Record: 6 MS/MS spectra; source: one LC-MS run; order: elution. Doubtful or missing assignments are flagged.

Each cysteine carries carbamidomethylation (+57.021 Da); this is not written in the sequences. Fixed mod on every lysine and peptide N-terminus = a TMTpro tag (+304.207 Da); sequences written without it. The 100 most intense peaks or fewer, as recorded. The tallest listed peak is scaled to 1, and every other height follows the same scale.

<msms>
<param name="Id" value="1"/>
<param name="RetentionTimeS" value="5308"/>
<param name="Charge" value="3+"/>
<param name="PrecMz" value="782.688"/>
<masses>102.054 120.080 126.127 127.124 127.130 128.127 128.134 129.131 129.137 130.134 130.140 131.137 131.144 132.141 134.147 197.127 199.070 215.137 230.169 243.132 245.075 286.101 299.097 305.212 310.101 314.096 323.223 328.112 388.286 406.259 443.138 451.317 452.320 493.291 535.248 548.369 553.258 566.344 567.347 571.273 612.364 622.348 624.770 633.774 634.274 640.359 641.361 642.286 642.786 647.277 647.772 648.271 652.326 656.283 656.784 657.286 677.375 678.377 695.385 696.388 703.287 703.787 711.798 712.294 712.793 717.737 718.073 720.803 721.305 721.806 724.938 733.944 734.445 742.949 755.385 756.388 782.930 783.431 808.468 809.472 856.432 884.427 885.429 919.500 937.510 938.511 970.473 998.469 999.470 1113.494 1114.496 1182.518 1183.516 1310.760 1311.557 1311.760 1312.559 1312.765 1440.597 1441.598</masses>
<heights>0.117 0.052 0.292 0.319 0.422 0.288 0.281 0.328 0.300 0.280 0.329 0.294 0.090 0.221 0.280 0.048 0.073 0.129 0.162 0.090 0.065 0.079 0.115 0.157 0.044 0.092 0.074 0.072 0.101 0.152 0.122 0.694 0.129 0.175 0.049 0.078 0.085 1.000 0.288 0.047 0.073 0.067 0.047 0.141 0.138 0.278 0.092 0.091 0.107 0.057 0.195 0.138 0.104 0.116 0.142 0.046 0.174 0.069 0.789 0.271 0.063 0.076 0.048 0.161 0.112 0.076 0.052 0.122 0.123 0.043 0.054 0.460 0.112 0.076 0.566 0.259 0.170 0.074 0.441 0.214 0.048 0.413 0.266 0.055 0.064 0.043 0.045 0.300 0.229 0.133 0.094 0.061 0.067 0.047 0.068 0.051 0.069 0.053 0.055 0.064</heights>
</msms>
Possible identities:
#1 TSFDENDS[+79.9663]EELEDK (confidence 99%)
Precursor neutral mass: 2345.042 Da | Order taken from the database: S8-E9
Peak labels: 102.054: E immonium, 120.080: F immonium, 126.127: reporter ion, 127.124: reporter ion, 127.130: reporter ion, 128.127: reporter ion, 128.134: reporter ion, 129.131: reporter ion, 129.137: reporter ion, 130.134: reporter ion, 130.140: reporter ion, 131.137: reporter ion, 131.144: reporter ion, 132.141: reporter ion, 134.147: reporter ion, 215.137: int EL-CO, 243.132: int EL, 245.075: int DE, 305.212: cleaved tag, 406.259: b1+, 451.317: y1+, 452.320: y1+ 13C, 493.291: b2+, 566.344: y2+, 567.347: y2+ 13C, 612.364: a3+, 622.348: b3-H2O+, 640.359: b3+, 641.361: b3+ 13C, 677.375: y3-H2O+, 678.377: y3-H2O+ 13C, 695.385: y3+, 696.388: y3+ 13C, 755.385: b4+, 756.388: b4+ 13C, 808.468: y4+, 809.472: y4+ 13C, 856.432: a5+, 884.427: b5+, 885.429: b5+ 13C, 919.500: y5-H2O+, 937.510: y5+, 938.511: y5+ 13C, 970.473: a6+, 998.469: b6+, 999.470: b6+ 13C, 1113.494: b7+, 1114.496: b7+ 13C, 1182.518: b8-H3PO4+, 1183.516: b8-H3PO4+ 13C, 1311.557: b9-H3PO4+, 1312.559: b9-H3PO4+ 13C, 1440.597: b10-H3PO4+, 1441.598: b10-H3PO4+ 13C

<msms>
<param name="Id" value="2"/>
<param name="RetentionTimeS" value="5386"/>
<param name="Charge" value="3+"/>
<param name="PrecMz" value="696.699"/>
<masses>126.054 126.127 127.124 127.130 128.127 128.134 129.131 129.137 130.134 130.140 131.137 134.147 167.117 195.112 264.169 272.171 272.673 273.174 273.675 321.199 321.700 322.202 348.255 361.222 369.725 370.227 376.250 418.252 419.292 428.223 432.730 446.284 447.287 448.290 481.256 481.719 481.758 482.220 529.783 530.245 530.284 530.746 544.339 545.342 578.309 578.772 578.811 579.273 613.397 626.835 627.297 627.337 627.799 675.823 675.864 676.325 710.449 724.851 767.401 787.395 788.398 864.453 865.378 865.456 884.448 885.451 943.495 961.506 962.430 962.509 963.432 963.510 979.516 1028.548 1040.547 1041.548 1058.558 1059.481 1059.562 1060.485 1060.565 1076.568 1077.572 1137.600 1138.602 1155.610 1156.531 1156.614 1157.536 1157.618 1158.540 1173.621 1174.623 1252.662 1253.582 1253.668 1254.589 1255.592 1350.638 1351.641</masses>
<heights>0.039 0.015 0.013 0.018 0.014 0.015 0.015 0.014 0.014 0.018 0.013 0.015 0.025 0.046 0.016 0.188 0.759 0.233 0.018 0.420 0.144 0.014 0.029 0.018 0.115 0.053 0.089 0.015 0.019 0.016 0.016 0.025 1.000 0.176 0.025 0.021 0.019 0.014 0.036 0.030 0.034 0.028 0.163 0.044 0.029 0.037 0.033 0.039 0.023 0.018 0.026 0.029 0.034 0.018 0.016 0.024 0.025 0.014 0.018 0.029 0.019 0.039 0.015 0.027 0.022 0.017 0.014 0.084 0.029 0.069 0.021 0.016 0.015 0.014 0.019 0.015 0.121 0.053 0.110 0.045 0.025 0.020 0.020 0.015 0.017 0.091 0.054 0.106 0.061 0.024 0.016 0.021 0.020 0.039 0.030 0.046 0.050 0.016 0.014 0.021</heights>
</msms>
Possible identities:
#1 AAPPPPPPPPPLESS[+79.9663]PR (confidence 85%)
#2 AAPPPPPPPPPLES[+79.9663]SPR (confidence 15%)
Precursor neutral mass: 2087.075 Da | Order taken from the database: P11-S15, P16-R17
Peak labels (best match): 126.127: reporter ion, 127.124: reporter ion, 127.130: reporter ion, 128.127: reporter ion, 128.134: reporter ion, 129.131: reporter ion, 129.137: reporter ion, 130.134: reporter ion, 130.140: reporter ion, 131.137: reporter ion, 134.147: reporter ion, 167.117: int PP-CO, 195.112: int PP, 272.171: y2+, 348.255: a1+, 376.250: b1+, 419.292: a2+, 428.223: y4-H3PO4+, 432.730: y8-H3PO4++, 447.287: b2+, 448.290: b2+ 13C, 481.256: y9-H3PO4++, 481.719: y8++, 481.758: y9-H3PO4++ 13C, 482.220: y8++ 13C, 529.783: y10-H3PO4++, 530.245: y9++, 530.284: y10-H3PO4++ 13C, 530.746: y9++ 13C, 544.339: b3+, 545.342: b3+ 13C, 578.309: y11-H3PO4++, 578.772: y10++, 578.811: y11-H3PO4++ 13C, 579.273: y10++ 13C, 626.835: y12-H3PO4++, 627.297: y11++, 627.799: y11++ 13C, 675.823: y12++, 676.325: y12++ 13C, 767.401: y7-H3PO4+, 864.453: y8-H3PO4+, 865.378: y7+, 865.456: y8-H3PO4+ 13C, 961.506: y9-H3PO4+, 962.430: y8+, 962.509: y9-H3PO4+ 13C, 963.432: y8+ 13C, 963.510: y9-H3PO4+ 13C2, 1058.558: y10-H3PO4+, 1059.481: y9+, 1059.562: y10-H3PO4+ 13C, 1060.485: y9+ 13C, 1060.565: y10-H3PO4+ 13C2, 1155.610: y11-H3PO4+, 1156.531: y10+, 1156.614: y11-H3PO4+ 13C, 1157.536: y10+ 13C, 1157.618: y11-H3PO4+ 13C2, 1158.540: y10+ 13C2, 1252.662: y12-H3PO4+, 1253.582: y11+, 1253.668: y12-H3PO4+ 13C, 1350.638: y12+, 1351.641: y12+ 13C

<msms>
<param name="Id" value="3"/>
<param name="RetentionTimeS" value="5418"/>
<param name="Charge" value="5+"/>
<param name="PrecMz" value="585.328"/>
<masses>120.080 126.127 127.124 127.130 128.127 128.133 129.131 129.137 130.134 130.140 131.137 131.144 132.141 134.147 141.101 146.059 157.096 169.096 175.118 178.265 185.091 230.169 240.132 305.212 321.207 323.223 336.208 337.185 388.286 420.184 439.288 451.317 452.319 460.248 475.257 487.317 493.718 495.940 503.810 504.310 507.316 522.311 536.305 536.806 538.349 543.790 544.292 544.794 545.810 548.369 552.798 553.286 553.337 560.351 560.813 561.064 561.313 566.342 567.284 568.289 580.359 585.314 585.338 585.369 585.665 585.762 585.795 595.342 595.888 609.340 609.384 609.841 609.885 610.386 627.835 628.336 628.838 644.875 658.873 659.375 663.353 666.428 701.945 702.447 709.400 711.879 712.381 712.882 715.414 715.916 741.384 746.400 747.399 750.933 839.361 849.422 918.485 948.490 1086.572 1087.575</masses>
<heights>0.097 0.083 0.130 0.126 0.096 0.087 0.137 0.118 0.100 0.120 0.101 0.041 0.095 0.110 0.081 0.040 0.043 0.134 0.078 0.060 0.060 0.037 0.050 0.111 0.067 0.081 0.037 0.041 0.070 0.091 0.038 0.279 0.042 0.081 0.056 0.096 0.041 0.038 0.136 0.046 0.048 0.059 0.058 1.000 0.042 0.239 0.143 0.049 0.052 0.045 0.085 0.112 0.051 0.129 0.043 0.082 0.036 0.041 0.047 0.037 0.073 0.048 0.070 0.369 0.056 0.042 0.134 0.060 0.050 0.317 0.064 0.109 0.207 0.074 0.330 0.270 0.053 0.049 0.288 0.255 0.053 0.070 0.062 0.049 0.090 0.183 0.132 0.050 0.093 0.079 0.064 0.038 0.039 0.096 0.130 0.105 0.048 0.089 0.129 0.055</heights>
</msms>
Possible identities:
#1 AKS[+79.9663]ELVLAPAPAPAATHSPLHR (confidence 95%)
Precursor neutral mass: 2921.604 Da | Order taken from the database: A1-E4, L5-V6, P11-A12, P13-A14, A15-T16, P19-H21
Peak labels: 126.127: reporter ion, 127.124: reporter ion, 127.130: reporter ion, 128.127: reporter ion, 128.133: reporter ion, 129.131: reporter ion, 129.137: reporter ion, 130.134: reporter ion, 130.140: reporter ion, 131.137: reporter ion, 131.144: reporter ion, 132.141: reporter ion, 134.147: reporter ion, 175.118: y1+, 240.132: int APA, 305.212: cleaved tag, 337.185: int APAP, 439.288: b3-H3PO4++, 503.810: b4-H3PO4++, 504.310: b4-H3PO4++ 13C, 522.311: y4+, 543.790: y10++, 544.292: y10++ 13C, 544.794: y10++ 13C2, 552.798: b4++, 560.351: b5-H3PO4++, 609.340: y5+, 609.885: b6-H3PO4++, 610.386: b6-H3PO4++ 13C, 627.835: y12++, 628.336: y12++ 13C, 628.838: y12++ 13C2, 658.873: b6++, 659.375: b6++ 13C, 663.353: y13++, 666.428: b7-H3PO4++, 701.945: b8-H3PO4++, 702.447: b8-H3PO4++ 13C, 711.879: y14++, 712.381: y14++ 13C, 712.882: y14++ 13C2, 715.414: b7++, 715.916: b7++ 13C, 746.400: y6+, 747.399: y15++, 750.933: b8++, 918.485: y8+, 1086.572: y10+, 1087.575: y10+ 13C

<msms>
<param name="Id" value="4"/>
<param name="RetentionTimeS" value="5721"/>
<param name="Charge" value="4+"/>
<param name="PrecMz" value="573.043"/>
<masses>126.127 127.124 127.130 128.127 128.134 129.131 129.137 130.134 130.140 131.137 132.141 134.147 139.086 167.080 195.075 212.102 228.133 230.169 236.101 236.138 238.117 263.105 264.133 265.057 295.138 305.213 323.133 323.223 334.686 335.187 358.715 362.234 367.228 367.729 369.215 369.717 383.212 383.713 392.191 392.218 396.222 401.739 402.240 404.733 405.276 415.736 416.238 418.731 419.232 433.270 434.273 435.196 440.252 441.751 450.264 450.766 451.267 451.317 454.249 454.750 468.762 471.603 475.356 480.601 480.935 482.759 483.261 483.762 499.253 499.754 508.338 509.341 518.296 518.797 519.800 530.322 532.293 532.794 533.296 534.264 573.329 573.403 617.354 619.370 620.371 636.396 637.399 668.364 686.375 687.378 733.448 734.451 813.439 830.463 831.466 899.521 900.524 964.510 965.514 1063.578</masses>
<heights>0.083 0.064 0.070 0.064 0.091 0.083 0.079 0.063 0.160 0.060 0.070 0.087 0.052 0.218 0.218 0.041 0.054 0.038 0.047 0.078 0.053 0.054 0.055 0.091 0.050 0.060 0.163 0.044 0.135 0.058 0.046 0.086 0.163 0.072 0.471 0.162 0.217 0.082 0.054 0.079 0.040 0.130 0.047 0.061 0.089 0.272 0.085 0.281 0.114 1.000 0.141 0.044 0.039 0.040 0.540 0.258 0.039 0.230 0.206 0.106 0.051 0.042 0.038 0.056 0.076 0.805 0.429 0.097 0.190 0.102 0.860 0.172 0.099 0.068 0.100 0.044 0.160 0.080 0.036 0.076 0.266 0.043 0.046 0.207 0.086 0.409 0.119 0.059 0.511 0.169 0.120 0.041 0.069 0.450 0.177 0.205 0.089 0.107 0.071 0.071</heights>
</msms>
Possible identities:
#1 GAPSS[+79.9663]PAAGVLPS[+79.9663]PQGK (confidence 98%)
Precursor neutral mass: 2288.143 Da | Order taken from the database: S5-L11, P12-S13
Peak labels: 126.127: reporter ion, 127.124: reporter ion, 127.130: reporter ion, 128.127: reporter ion, 128.134: reporter ion, 129.131: reporter ion, 129.137: reporter ion, 130.134: reporter ion, 130.140: reporter ion, 131.137: reporter ion, 132.141: reporter ion, 134.147: reporter ion, 228.133: int AGV, 265.057: int S[+79.9663]P, 305.213: cleaved tag, 358.715: y4-NH3++, 362.234: b1+, 367.228: y4++, 367.729: y4++ 13C, 396.222: int PAAGV, 401.739: y5-H3PO4++, 402.240: y5-H3PO4++ 13C, 405.276: a2+, 433.270: b2+, 434.273: b2+ 13C, 450.264: y6-H3PO4++, 450.766: y6-H3PO4++ 13C, 451.267: y6-H3PO4++ 13C2, 451.317: y1+, 499.253: y6++, 499.754: y6++ 13C, 508.338: y2+, 509.341: y2+ 13C, 530.322: b3+, 617.354: b4+, 619.370: y3-NH3+, 620.371: y3-NH3+ 13C, 636.396: y3+, 637.399: y3+ 13C, 686.375: b5-H3PO4+, 687.378: b5-H3PO4+ 13C, 733.448: y4+, 734.451: y4+ 13C, 899.521: y6-H3PO4+, 900.524: y6-H3PO4+ 13C

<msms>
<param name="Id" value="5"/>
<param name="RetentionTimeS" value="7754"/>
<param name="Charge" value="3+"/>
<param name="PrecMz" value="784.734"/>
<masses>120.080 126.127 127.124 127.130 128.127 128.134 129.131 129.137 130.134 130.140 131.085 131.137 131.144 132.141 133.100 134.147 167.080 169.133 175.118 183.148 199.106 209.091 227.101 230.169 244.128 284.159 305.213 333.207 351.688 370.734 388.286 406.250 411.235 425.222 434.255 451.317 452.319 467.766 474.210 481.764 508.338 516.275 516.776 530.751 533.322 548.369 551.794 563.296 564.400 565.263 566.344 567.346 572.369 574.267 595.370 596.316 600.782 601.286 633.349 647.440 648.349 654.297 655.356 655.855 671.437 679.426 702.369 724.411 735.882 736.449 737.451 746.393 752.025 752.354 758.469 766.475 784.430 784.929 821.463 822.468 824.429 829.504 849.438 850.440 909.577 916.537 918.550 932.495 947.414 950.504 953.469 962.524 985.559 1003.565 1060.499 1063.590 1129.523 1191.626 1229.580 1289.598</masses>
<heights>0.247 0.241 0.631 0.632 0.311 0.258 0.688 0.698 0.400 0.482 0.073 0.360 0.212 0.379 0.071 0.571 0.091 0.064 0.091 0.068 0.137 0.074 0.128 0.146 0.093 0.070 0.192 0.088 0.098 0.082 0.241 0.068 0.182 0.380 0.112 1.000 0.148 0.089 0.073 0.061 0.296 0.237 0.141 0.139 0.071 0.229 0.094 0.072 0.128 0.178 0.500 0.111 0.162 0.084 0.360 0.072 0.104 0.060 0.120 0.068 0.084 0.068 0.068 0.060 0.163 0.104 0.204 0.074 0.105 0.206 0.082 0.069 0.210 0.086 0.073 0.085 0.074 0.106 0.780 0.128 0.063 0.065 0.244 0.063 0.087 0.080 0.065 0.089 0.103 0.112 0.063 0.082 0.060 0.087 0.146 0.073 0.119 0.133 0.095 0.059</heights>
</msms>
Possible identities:
#1 EAQS[+79.9663]FISAAIEPESGK (confidence 99%)
Precursor neutral mass: 2351.180 Da | Order taken from the database: A2-Q3, S4-F5, S7-A9
Peak labels: 120.080: F immonium, 126.127: reporter ion, 127.124: reporter ion, 127.130: reporter ion, 128.127: reporter ion, 128.134: reporter ion, 129.131: reporter ion, 129.137: reporter ion, 130.134: reporter ion, 130.140: reporter ion, 131.137: reporter ion, 131.144: reporter ion, 132.141: reporter ion, 134.147: reporter ion, 305.213: cleaved tag, 411.235: y5++, 434.255: b1+, 451.317: y1+, 452.319: y1+ 13C, 508.338: y2+, 595.370: y3+, 633.349: b3+, 702.369: b4-H3PO4+, 724.411: y4+, 821.463: y5+, 822.468: y5+ 13C, 849.438: b5-H3PO4+, 850.440: b5-H3PO4+ 13C, 932.495: y6-H2O+, 947.414: b5+, 950.504: y6+, 962.524: b6-H3PO4+, 1060.499: b6+, 1063.590: y7+, 1129.523: b7-H2O+, 1191.626: b9-H3PO4+, 1289.598: b9+

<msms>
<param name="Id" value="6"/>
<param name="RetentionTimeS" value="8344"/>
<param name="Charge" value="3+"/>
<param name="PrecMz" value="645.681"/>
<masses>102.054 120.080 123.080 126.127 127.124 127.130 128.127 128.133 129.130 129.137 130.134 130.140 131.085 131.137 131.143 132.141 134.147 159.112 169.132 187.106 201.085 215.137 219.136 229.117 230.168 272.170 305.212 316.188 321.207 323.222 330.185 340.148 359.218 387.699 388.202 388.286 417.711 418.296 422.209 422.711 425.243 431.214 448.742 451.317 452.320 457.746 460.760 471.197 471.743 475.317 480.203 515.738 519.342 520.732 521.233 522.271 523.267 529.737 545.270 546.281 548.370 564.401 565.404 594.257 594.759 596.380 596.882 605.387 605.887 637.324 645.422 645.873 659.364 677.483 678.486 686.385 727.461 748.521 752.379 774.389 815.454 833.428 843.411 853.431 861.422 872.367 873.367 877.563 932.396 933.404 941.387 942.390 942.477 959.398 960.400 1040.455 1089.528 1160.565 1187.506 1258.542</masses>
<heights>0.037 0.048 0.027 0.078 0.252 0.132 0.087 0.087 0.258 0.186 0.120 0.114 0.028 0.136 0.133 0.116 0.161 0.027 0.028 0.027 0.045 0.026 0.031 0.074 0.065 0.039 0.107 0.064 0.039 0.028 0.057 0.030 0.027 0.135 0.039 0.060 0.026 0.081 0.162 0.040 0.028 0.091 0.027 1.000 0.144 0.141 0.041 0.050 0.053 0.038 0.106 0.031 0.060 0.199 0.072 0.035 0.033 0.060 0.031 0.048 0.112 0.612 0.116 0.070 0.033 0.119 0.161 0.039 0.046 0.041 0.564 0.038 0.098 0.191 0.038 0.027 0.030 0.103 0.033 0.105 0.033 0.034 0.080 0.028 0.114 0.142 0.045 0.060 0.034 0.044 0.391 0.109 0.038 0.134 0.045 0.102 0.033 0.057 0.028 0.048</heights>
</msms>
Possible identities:
#1 GDS[+79.9663]LDSVEALIK (confidence 50%)
#2 GDS[+79.9663]LDSVEALLK (confidence 50%)
Precursor neutral mass: 1934.021 Da
Peak labels (best match): 102.054: E immonium, 126.127: reporter ion, 127.124: reporter ion, 127.130: reporter ion, 128.127: reporter ion, 128.133: reporter ion, 129.130: reporter ion, 129.137: reporter ion, 130.134: reporter ion, 130.140: reporter ion, 131.137: reporter ion, 131.143: reporter ion, 132.141: reporter ion, 134.147: reporter ion, 159.112: int SV-CO, 187.106: int SV, 201.085: int EA, 229.117: int LD, 305.212: cleaved tag, 451.317: y1+, 452.320: y1+ 13C, 546.281: b3-H3PO4+, 564.401: y2+, 565.404: y2+ 13C, 659.364: b4-H3PO4+, 677.483: y3+, 678.486: y3+ 13C, 748.521: y4+, 774.389: b5-H3PO4+, 861.422: b6-H3PO4+, 872.367: b5+, 873.367: b5+ 13C, 877.563: y5+, 941.387: b6-H2O+, 942.390: b6-H2O+ 13C, 959.398: b6+, 960.400: b6+ 13C, 1040.455: b7-H2O+, 1089.528: b8-H3PO4+, 1160.565: b9-H3PO4+, 1187.506: b8+, 1258.542: b9+

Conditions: Phosphoproteomics runs (pSer/pThr/pTyr) of TMT-labelled multiplexed samples, acquired in several TMT batches, each fractionated before LC-MS. The sample: fraction: 6. The protease used was trypsin. Frag. method: HCD.